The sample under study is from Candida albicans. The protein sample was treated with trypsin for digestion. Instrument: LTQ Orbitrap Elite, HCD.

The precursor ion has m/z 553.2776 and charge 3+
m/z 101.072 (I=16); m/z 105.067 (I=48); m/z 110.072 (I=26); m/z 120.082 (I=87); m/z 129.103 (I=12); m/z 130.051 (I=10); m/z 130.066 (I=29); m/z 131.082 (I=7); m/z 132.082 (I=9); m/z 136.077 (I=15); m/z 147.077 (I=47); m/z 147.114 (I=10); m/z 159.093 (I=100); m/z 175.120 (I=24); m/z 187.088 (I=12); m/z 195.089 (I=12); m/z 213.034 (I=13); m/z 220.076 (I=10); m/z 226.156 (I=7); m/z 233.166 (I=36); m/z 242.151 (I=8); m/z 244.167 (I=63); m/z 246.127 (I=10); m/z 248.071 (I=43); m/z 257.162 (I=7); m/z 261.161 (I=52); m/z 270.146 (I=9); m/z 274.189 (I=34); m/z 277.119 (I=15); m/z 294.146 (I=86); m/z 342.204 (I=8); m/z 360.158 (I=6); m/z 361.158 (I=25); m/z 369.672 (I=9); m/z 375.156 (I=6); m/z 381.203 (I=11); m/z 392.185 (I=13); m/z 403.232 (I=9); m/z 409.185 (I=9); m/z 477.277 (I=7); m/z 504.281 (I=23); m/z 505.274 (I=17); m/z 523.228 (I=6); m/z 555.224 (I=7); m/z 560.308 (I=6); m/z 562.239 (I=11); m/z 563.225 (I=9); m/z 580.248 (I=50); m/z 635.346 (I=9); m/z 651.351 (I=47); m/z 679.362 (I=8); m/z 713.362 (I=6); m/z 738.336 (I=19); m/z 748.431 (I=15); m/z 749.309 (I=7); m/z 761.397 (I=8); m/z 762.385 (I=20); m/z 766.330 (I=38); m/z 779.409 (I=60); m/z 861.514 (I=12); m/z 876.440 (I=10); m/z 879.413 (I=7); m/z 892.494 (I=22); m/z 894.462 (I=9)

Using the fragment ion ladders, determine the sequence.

With m/z 553.2776 and charge 3+, the precursor has a neutral mass of 1656.811 Da.

y series, read from the C-terminus, starting from water plus a proton (19.018):
y1 175.120: +156.102 = R
y2 274.189: +99.069 = V
y3 403.232: +129.043 = E
y4 504.281: +101.049 = T
y5 651.351: +147.070 = F
y6 779.409: +128.058 = Q
y7 892.494: +113.085 = L/I
Spacing between the final y ion and MH+: 765.32 = a gap that this step does not resolve

The b ladder begins at 1.007 (a proton) and is read from the N-terminus:
b2 195.089: +194.082 = maybe G + H; order not shown
b4 409.185: +214.096 = maybe D + V; order not shown
b5 523.228: +114.043 = N
b6 580.248: +57.020 = G
b7 766.330: +186.082 = W
b8 879.413: +113.083 = L/I

Reading, N- to C-terminus: [gap 194.082][gap 214.096]NGWLQFTEVR (unresolved stretches are given as masses). Read L as L or I.

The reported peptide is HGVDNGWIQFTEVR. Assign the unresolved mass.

Gap 194.082 -> HG (194.080)
Gap 214.096 -> VD (214.095)
Its calculated mass is 1656.801 Da, and the precursor gives 1656.811.

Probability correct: 99%
Explained peaks: [(101.072, "imm. Q"), (110.072, "imm. H"), (120.082, "imm. F"), (159.093, "imm. W"), (175.120, "y1"), (195.089, "b2"), (242.151, "internal-IQ"), (257.162, "y2-NH3"), (274.189, "y2"), (375.156, "b7-NH3^2"), (381.203, "y6-H2O^2"), (403.232, "y3"), (409.185, "b4"), (504.281, "y4"), (523.228, "b5"), (562.239, "b6-H2O"), (563.225, "b6-NH3"), (580.248, "b6"), (651.351, "y5"), (738.336, "a7"), (749.309, "b7-NH3"), (761.397, "y6-H2O"), (762.385, "y6-NH3"), (766.330, "b7"), (779.409, "y6"), (879.413, "b8"), (892.494, "y7")]